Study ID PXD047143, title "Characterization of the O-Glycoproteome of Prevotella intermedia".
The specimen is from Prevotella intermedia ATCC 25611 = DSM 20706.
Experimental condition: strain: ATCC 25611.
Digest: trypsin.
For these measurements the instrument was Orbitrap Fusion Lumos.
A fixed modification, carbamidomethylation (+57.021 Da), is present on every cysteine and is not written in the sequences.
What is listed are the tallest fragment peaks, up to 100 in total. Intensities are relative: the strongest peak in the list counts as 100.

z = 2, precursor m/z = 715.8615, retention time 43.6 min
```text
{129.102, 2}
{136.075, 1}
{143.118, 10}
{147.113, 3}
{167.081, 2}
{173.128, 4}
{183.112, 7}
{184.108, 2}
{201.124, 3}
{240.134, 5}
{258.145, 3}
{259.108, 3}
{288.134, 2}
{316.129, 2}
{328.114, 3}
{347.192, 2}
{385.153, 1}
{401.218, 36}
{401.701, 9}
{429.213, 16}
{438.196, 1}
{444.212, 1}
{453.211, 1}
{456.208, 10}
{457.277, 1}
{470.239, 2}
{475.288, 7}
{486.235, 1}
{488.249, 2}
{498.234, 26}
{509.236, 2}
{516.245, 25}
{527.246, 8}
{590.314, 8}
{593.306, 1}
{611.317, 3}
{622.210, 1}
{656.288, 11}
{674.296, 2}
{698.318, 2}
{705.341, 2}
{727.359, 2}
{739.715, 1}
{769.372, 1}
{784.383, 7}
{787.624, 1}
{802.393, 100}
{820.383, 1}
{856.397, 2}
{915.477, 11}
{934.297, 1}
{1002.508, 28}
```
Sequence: (-18.01)-EFGISIPDDKAEK
Confidence in the match: moderate
Neutral mass: 1429.708 Da
Annotation: 129.102 [y1-H2O], 147.113 [y1], 173.128 [int. IS-CO], 183.112 [int. IS-H2O], 201.124 [int. IS], 258.145 [y2-H2O], 259.108 [b2], 288.134 [a3], 316.129 [b3], 328.114 [int. PDD], 347.192 [y3], 401.218 [a4], 401.701 [y7(2+)], 429.213 [b4], 444.212 [int. DKAE], 456.208 [int. PDDK], 457.277 [y4-H2O], 475.288 [y4], 488.249 [a5], 498.234 [b5-H2O], 516.245 [b5], 527.246 [int. PDDKA], 590.314 [y5], 611.317 [b6-H2O], 656.288 [int. PDDKAE], 705.341 [y6], 784.383 [y7-H2O], 802.393 [y7], 915.477 [y8], 1002.508 [y9]